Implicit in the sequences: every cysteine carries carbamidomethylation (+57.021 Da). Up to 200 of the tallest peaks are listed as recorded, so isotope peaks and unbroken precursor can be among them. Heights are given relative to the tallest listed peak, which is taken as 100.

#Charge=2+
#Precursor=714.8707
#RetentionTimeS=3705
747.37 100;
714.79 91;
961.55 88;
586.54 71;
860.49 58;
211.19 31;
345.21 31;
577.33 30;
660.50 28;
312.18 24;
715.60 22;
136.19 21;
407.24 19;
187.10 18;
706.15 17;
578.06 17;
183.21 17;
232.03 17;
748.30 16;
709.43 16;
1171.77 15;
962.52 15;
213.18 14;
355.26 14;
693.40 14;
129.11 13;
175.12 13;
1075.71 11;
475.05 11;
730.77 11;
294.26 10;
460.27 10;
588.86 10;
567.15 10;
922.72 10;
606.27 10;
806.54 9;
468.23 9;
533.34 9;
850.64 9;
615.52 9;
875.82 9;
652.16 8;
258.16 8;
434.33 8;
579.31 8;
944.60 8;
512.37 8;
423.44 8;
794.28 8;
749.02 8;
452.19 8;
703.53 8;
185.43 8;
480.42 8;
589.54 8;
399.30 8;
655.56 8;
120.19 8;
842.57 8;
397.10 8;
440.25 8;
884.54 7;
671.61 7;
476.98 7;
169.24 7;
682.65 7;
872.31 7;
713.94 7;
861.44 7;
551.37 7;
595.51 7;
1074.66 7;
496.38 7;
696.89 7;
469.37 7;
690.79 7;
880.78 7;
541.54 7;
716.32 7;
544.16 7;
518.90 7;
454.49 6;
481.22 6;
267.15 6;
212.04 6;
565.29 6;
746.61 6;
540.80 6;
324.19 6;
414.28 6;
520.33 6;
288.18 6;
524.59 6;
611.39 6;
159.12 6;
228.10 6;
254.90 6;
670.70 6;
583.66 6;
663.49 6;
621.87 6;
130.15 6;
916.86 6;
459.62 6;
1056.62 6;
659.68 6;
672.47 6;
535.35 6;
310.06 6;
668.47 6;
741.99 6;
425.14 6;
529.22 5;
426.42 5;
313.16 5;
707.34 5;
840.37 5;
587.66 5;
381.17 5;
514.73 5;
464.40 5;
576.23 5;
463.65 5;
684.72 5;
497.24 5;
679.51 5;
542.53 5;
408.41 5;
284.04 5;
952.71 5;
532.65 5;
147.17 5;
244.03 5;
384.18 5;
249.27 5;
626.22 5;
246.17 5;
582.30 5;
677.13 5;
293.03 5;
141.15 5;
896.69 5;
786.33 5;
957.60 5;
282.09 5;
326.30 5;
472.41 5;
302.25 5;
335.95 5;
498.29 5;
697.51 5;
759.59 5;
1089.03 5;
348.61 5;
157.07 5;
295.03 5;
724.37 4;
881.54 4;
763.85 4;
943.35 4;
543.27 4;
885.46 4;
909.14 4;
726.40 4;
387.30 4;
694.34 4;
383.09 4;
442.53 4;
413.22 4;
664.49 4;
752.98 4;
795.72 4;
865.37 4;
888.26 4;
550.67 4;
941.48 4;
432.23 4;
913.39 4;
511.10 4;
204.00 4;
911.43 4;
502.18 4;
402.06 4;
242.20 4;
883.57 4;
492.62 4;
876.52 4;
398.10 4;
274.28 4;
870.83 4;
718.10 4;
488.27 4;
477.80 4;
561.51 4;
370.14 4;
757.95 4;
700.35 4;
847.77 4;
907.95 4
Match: ADAPLTLSAEDIGR (prob. 99%)
Theoretical neutral mass: 1427.7256 Da
Backbone bonds with an ion: 11 of 13
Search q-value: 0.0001
Protein match: Pantothenate kinase (coaA, A0A1S1P4Z5)
Organism: Methylorubrum extorquens
Precursor neutral mass: 1427.727 Da
Labelled peaks: 159.12: a2, 175.12: y1, 187.10: b2, 232.03: y2, 258.16: b3, 345.21: y3, 355.26: b4, 460.27: y4, 468.23: b5, 551.37: b6-H2O, 577.33: y11-H2O++, 586.54: y11++, 660.50: y6, 706.15: prec-H2O++, 747.37: y7, 748.30: y7 M+1, 860.49: y8, 861.44: y8 M+1, 944.60: y9-NH3, 961.55: y9, 962.52: y9 M+1, 1074.66: y10, 1171.77: y11

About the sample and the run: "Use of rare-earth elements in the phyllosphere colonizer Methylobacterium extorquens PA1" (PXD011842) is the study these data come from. Source species: Methylorubrum extorquens PA1. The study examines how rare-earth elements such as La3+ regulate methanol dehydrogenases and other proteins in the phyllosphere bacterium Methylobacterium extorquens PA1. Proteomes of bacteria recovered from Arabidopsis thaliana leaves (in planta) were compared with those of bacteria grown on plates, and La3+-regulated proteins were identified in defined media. Cells lysed in 8 M urea by sonication, reduced with TCEP, alkylated with iodoacetamide, trypsin-digested, C18-desalted; nanoLC on a 50 cm EASY-Spray C18 column, Orbitrap Fusion DDA top-speed with HCD and ion-trap MS2. The protein sample was treated with trypsin for digestion. The mass spectrometer used was Orbitrap Fusion, with HCD as the fragmentation method. Fragment tolerance: 0.5 m/z.